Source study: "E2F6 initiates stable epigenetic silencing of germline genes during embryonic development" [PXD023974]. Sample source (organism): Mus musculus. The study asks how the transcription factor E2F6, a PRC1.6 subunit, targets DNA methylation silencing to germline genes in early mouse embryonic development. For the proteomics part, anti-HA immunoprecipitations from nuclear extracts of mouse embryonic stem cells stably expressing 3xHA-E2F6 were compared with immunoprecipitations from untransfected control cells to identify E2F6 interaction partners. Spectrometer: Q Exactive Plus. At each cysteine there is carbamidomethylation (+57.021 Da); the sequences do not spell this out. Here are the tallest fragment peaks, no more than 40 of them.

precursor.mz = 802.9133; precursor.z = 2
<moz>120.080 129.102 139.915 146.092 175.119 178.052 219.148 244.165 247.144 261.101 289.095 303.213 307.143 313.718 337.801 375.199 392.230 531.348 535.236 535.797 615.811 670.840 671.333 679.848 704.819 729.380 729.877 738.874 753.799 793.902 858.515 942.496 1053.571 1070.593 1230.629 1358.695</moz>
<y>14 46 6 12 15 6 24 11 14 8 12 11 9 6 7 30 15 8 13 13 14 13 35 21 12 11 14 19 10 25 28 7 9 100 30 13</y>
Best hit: FVQCPDGELQKRK [99%]
Modifications: only the fixed ones; Monoisotopic mass: 1603.8141 Da; Explained intensity: 78%; Cleavages seen: 6 of 12; Protein match: RuvB-like 2 (Ruvbl2, Q9WTM5); Location: 224-236; Order taken from the database: P5-D6, G7-K11, R12-K13
Assignments:
* 303.213 = y(2)
* 858.515 = y(7)
* 1070.593 = y(9)
* 535.797 = y(9) 2+
* 1230.629 = y(10)
* 615.811 = y(10) 2+
* 1358.695 = y(11)
* 679.848 = y(11) 2+
* 729.380 = y(12) 2+
* 247.144 = b(2)
* 375.199 = b(3)
* 535.236 = b(4)
* 129.102 = y(1)-H2O
* 1053.571 = y(9)-NH3
* 670.840 = y(11)-H2O 2+
* 671.333 = y(11)-NH3 2+
* 219.148 = a(2)
* 793.902 = prec-H2O 2+
* 261.101 = internal QC-CO
* 289.095 = internal QC
* 120.080 = immonium F
* 729.877 = y(12) 2+ isotope